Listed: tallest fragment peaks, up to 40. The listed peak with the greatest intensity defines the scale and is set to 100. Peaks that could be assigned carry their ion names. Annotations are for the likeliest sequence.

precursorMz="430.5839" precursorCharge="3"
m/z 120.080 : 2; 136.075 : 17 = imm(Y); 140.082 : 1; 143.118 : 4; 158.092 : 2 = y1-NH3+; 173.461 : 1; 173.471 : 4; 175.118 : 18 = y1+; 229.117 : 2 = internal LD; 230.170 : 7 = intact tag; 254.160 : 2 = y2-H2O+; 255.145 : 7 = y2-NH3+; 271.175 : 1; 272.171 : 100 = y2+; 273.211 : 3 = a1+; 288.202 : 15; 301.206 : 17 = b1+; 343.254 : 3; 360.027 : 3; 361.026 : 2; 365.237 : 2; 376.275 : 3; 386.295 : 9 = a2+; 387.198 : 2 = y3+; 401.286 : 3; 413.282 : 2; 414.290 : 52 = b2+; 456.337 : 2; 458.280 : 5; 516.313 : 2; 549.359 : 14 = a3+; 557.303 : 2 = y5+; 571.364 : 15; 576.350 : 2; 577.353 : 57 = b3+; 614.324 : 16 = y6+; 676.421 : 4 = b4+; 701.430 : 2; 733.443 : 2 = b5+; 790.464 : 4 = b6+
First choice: [TMT6plex]-ALYVGGLDPR (very high, 99%)
PTMs: a TMT 6/10/11-plex tag on the N-terminus
Elemental formula: C56[13C]4H97N14[15N]O16
Precursor error: -3.4 ppm
Cleavages seen: 9 of 9
Protein: Putative polyadenylated RNA protein (CTHT_0071140, G0SFK3)
Protein positions: 94-103

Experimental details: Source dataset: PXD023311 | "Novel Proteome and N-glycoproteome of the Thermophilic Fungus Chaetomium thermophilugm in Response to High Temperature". Species of origin: Thermochaetoides thermophila. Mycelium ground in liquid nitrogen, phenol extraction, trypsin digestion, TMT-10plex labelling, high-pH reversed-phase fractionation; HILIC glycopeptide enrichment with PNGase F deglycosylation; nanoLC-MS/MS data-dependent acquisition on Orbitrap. Sample conditions: strain: CGMCC 3.17990; material: mycelium; medium: CCM medium; time: 3 days growth; temperature: 30, 50 and 55 °C mixed in one TMT set; fraction: 13. Enzyme: trypsin. Peptides were fragmented with HCD and the spectra were recorded on Q Exactive Plus.